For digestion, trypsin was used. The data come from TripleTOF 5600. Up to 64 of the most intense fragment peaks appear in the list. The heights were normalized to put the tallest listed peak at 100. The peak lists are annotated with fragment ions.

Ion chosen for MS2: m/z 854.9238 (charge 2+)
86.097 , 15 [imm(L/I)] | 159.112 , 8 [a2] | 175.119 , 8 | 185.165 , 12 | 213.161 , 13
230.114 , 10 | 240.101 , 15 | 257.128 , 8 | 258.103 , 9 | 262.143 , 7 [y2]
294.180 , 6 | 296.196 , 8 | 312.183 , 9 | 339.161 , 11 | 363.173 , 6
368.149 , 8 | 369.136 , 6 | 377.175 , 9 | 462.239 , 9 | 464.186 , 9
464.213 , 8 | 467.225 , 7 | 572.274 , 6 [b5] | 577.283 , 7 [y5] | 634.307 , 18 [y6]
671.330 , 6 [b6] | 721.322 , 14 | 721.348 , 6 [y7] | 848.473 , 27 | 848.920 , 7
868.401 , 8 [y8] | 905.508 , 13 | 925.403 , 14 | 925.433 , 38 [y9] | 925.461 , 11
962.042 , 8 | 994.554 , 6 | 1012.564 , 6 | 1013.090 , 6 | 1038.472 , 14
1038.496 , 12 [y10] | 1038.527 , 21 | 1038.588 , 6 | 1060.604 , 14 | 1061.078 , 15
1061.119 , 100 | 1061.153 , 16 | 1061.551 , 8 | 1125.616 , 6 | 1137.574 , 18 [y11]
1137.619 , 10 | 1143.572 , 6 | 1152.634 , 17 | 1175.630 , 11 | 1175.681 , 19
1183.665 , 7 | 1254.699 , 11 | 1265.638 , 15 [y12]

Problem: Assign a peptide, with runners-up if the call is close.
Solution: SVEQQVIGFSGLSDDK
Conf.: firm

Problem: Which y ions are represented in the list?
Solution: y2, y5, y6, y7, y8, y9, y10, y11 and y12.